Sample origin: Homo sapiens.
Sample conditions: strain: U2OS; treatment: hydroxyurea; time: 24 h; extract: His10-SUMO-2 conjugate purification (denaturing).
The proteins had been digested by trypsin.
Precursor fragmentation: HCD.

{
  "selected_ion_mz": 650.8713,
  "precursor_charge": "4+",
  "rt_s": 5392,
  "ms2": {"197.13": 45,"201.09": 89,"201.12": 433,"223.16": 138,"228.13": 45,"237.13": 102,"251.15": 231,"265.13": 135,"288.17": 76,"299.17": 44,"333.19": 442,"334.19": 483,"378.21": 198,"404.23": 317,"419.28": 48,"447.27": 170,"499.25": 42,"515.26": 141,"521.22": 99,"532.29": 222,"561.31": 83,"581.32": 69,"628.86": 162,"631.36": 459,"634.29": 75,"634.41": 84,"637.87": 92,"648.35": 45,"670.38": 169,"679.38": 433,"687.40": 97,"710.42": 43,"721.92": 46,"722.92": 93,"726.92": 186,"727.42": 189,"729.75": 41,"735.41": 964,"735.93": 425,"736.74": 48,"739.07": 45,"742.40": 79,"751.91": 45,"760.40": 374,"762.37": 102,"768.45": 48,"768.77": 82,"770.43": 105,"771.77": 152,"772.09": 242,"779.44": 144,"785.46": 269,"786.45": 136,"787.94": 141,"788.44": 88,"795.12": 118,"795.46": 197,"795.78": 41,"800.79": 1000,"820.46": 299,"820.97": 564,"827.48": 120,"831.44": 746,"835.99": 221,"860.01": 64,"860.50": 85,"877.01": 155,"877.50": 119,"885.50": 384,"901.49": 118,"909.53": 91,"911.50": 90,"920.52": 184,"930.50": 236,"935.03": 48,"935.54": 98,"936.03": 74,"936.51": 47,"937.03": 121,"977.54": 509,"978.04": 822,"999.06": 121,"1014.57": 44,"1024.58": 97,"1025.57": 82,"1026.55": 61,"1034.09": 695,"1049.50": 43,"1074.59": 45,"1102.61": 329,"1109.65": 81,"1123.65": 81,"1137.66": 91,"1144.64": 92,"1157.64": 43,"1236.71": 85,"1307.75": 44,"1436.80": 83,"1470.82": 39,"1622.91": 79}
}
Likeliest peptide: SIPVHLNSLPRLETLVAEVQAWK (secure)
PTMs: none; Theoretical neutral mass: 2599.4486 Da; Mass error: +2.9 ppm; Explained intensity: 61%; Protein: Lysine-specific demethylase 5B (KDM5B, Q9UGL1); Residues whose order the peaks leave open: S1-I2, P3-V4, P10-E13, W22-K23
Assignments:
800.79,y21+++
735.41,y19+++
978.04,y17++ isotope
831.44,y7
1034.09,y18++
820.97,y14++ isotope
977.54,y17++
334.19,internal PVH
631.36,y5
333.19,y2
201.12,b2
760.40,y6
1102.61,y19++
404.23,y3
820.46,y14++
930.50,y8
251.15,internal HL
532.29,y4
835.99,b15++
920.52,y16++
447.27,internal IPVH
877.01,y15++
779.44,b14++
515.26,y4-NH3
223.16,internal HL-CO
770.43,b14-H2O++
237.13,internal VH
1144.64,y10
201.09,internal AE
561.31,internal PVHLN
1025.57,y9-H2O
1026.55,y9-NH3
228.13,internal LN
648.35,internal PVHLNS
197.13,internal PV
299.17,internal VQA
710.42,internal PRLETL